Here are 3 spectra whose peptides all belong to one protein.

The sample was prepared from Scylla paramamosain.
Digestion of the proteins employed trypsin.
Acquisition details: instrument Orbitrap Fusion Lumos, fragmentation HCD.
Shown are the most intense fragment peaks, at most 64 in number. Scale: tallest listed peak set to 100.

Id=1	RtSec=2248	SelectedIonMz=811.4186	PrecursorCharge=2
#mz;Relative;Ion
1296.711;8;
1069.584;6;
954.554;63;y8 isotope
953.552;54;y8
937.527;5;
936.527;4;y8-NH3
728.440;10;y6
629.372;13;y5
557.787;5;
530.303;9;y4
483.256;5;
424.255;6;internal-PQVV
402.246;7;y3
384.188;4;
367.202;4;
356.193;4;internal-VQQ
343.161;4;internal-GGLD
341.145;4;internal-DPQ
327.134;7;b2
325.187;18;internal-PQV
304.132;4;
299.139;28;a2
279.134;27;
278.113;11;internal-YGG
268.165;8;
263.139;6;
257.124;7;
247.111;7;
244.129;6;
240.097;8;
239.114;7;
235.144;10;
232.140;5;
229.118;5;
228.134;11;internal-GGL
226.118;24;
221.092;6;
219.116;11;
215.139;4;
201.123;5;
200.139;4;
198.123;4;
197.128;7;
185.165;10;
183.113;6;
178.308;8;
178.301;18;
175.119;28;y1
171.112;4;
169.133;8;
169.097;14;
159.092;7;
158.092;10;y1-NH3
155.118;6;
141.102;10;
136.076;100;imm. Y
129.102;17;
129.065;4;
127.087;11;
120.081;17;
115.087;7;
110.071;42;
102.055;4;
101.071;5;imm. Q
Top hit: YYGGLDPQVVQQVR - 99%

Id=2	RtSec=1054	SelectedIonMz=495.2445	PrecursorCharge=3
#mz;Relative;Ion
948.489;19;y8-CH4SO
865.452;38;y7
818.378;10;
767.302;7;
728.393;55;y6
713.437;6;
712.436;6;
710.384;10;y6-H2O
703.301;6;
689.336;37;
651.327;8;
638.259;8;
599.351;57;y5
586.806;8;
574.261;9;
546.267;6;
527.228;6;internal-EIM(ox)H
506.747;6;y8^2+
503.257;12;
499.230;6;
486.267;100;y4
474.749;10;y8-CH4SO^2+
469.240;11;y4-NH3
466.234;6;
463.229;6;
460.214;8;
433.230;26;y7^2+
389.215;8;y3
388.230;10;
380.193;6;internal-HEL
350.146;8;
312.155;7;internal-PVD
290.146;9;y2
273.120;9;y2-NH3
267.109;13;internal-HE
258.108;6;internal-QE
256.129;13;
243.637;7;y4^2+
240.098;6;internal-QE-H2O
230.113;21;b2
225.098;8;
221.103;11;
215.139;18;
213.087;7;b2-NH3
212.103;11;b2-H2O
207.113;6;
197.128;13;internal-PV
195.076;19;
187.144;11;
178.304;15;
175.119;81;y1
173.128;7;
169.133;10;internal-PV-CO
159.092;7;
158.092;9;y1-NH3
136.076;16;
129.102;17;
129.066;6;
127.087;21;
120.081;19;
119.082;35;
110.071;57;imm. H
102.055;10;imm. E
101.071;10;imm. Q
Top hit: TQEIM(ox)HELPVDR - 99%

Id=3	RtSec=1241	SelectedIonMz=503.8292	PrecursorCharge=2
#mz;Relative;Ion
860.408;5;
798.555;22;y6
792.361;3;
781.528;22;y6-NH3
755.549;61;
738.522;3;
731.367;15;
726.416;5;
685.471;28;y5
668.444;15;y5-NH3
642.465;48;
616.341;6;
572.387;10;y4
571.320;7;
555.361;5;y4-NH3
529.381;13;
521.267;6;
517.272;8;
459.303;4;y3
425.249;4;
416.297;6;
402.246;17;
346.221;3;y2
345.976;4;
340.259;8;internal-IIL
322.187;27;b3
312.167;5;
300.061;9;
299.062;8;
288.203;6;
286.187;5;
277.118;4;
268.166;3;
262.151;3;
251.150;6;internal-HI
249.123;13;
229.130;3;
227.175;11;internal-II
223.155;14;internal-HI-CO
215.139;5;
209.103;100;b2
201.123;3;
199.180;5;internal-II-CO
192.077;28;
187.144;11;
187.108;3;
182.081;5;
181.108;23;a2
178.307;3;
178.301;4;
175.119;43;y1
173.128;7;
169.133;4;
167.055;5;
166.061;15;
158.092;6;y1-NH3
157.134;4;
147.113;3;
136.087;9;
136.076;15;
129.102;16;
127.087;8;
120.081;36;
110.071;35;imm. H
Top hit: AHIILLK(carb)R - 85%

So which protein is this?
Laminin subunit alpha (O3P69_010835, A0AAW0TGI6).